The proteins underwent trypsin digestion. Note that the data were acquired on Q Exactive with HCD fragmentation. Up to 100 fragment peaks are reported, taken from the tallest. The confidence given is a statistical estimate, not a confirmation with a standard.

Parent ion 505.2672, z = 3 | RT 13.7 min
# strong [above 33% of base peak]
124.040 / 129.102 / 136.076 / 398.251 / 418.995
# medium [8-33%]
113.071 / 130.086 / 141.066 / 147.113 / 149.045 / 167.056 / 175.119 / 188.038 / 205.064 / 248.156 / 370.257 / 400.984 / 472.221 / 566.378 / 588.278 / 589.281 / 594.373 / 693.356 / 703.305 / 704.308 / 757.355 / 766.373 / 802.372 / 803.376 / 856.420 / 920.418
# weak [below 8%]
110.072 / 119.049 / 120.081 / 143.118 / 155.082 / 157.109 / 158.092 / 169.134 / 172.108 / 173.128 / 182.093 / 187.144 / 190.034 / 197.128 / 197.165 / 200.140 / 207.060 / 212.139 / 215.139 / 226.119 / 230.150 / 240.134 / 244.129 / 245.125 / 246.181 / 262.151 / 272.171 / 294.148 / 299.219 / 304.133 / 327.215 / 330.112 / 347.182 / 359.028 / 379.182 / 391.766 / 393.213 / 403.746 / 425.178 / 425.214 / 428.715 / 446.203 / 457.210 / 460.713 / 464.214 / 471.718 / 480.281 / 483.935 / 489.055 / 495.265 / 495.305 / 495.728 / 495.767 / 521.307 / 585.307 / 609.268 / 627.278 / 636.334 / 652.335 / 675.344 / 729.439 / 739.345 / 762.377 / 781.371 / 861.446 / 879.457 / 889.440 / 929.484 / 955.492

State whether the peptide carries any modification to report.
Yes, it is modified: oxidation on M12.

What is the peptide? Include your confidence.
{"RGIAPVYGDKYM[Oxidation]K": "firm"}

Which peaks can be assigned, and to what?
129.102 = y_1-H2O+, 130.086 = y_1-NH3+, 136.076 = imm. Y, 147.113 = y_1+, 230.150 = y_2-CH4SO+, 248.156 = b_5++, 294.148 = y_2+, 299.219 = a_3+, 327.215 = b_3+, 347.182 = y_6-CH4SO++, 370.257 = a_4+, 379.182 = y_6++, 393.213 = y_3-CH4SO+, 398.251 = b_4+, 428.715 = y_7-CH4SO++, 457.210 = y_3+, 460.713 = y_7++, 464.214 = internal YGDK, 483.935 = precursor-CH4SO+++, 495.305 = b_5+, 521.307 = y_4-CH4SO+, 566.378 = a_6+, 585.307 = y_4+, 594.373 = b_6+, 636.334 = y_5-CH4SO+, 675.344 = b_12-H2O++, 693.356 = y_6-CH4SO+, 739.345 = y_6-H2O+, 757.355 = y_6+, 856.420 = y_7-CH4SO+, 920.418 = y_7+, 929.484 = b_9+, 955.492 = y_8-CH4SO+

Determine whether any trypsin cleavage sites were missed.
2, namely after R1 and K10.

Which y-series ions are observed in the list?
y1, y2, y3, y4, y6 and y7.